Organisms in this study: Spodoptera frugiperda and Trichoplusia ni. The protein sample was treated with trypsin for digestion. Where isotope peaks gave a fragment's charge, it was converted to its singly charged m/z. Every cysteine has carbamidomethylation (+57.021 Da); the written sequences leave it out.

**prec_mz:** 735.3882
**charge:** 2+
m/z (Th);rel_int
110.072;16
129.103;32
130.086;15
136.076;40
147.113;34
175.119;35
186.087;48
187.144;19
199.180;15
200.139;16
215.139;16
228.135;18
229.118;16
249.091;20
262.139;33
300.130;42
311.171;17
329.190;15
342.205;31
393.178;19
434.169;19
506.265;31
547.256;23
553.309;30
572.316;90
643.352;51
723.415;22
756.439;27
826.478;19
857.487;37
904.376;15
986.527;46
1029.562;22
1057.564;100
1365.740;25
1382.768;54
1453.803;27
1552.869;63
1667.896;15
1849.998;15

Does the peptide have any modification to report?
No, nothing to report.

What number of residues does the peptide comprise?
The peptide has 14 residues.

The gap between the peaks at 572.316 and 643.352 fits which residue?
The spacing comes out at 71.036. That corresponds to alanine (A), residue mass 71.037.

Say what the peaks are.
y_1 +R 175.12 | y_5 572.32 | y_6 +A 643.35 | y_7 +L 756.44 | y_8 +T 857.49 | y_9 +E 986.53 | y_10 +A 1057.56 | b_2 +AN 186.09 | b_3 +N 300.13

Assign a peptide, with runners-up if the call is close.
ANNIAETLAPSNVR [99%]